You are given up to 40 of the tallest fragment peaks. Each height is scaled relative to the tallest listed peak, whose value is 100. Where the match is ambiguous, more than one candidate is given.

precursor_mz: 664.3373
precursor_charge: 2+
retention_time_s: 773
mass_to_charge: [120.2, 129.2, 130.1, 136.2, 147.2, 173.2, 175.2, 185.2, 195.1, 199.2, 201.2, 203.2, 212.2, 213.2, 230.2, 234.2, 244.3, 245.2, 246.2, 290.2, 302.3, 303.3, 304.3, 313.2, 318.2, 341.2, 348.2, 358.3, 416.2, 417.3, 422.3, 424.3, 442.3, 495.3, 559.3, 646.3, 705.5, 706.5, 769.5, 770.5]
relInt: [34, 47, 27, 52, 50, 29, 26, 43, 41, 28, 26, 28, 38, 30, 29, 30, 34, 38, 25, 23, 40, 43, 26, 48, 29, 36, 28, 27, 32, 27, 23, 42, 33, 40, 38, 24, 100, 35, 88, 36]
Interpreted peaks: y1-18 (129.2), y1 (147.2), a2 (203.2), b4-18 (341.2), y3 (422.3), b5-18 (442.3), y4 or b6 (559.3), y6 or b8 (769.5)
Ranking: {"ETGATVPLHM(+15.99)QK": "highly likely"}
PTMs: oxidation on M10; Formula: C56H94N16O19S; Calculated monoisotopic mass: 1326.6602 Da; Explained intensity: 23%; Cleavages seen: 2 of 11; From protein: Hexamerin 70b (Hex70b, Q6J4Q1); Location: 310-321; Species: Apis mellifera; Observed mass: 1326.660 Da; Order not shown by the fragments: E1-H9, M10-Q11

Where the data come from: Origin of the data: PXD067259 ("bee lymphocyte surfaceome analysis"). Species of origin: Apis mellifera. Sample details: material: hemocytes; extract: cell-surface tryptic shaving peptides. Protease for the digest: trypsin. These are HCD spectra acquired on Orbitrap Exploris 240. Fragment masses are of low resolution, good to about 0.5 m/z.